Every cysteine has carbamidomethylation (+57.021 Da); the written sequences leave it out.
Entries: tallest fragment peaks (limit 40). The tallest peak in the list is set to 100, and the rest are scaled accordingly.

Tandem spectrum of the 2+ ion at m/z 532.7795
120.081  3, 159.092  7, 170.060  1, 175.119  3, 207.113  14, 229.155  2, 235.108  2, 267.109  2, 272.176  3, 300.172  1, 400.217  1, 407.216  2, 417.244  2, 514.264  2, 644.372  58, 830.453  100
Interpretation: SFWLNLER, near certain, 98%
Chemical formula: C50H73N13O13 | Calculated monoisotopic mass: 1063.5451 Da | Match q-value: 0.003 | Species: Homo sapiens | Observed mass: 1063.544 Da | Residues the ladder does not order: S1-F2, L4-N5, L6-E7
Peak annotations:
175.12 y1
417.24 y3
644.37 y5
830.45 y6
235.11 b2
400.22 y3-NH3
514.26 y4-NH3
407.22 y6-NH3 2+
207.11 a2
272.18 internal WL-CO
300.17 internal WL
120.08 imm F
159.09 imm W

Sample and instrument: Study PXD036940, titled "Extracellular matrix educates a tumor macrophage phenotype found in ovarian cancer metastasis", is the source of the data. The material is from Homo sapiens. Decellularized tissue sections; ECM enriched, solubilized in 8 M urea, reduced, alkylated, Lys-C and trypsin digested; label-free nanoUPLC-MS/MS (Orbitrap), Mascot search. Recorded for this sample: clinical group: ovarian cancer metastasis; extract: ECM enrichment, urea solubilization, trypsin digest. Proteins were subjected to digestion with trypsin. Instrument used: Q Exactive.